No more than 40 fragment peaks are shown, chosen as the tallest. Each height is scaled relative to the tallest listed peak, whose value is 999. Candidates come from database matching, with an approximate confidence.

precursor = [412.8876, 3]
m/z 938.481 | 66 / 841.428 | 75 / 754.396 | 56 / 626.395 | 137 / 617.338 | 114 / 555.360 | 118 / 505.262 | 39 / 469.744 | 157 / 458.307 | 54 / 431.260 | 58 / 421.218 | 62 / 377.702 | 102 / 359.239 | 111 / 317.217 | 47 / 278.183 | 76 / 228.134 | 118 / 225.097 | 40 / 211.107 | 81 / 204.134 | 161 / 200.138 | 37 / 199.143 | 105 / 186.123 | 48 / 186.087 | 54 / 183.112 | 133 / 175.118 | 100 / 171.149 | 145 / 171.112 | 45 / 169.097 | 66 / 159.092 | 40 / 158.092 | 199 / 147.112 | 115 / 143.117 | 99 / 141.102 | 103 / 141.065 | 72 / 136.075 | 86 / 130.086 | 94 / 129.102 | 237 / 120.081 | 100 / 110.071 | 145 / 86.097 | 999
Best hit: LNAPSHWNLGK
Confidence: 0.99
PTMs: none
Molecular formula: C56H85N17O15
Precursor error: -0.1 ppm
Matched intensity: 74%
Backbone bonds with an ion: 9 of 10
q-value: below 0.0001
From protein: 40S ribosomal protein S4 (PHATRDRAFT_17324, B7FNY3)
Taxon: Phaeodactylum tricornutum
Observed mass: 1235.641 Da
Order taken from the database: L1-N2
Peak annotations: immonium L/I at 86.10 | y1-H2O at 129.10 | internal NA-CO at 158.09 | y2 at 204.13 | y8 2+ at 469.74 | immonium H at 110.07 | b2 at 228.13 | y1 at 147.11 | y5 at 617.34 | internal AP-CO at 141.10 | y6 2+ at 377.70 | internal LG-CO at 143.12 | y1-NH3 at 130.09 | b2-NH3 at 211.11 | y7 at 841.43 | y8 at 938.48 | internal AP at 169.10 | y7 2+ at 421.22 | y4 at 431.26 | y6 at 754.40 | internal NA at 186.09 | y2-H2O at 186.12 | y3 at 317.22 | internal LG at 171.11 | immonium W at 159.09 | internal SH at 225.10 | y9 2+ at 505.26 | a2 at 200.14

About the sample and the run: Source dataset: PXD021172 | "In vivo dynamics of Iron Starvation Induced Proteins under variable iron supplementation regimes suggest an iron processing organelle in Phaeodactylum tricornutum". Species sampled: Phaeodactylum tricornutum. The enzyme used for digestion was trypsin. MS/MS acquired on Q Exactive Plus.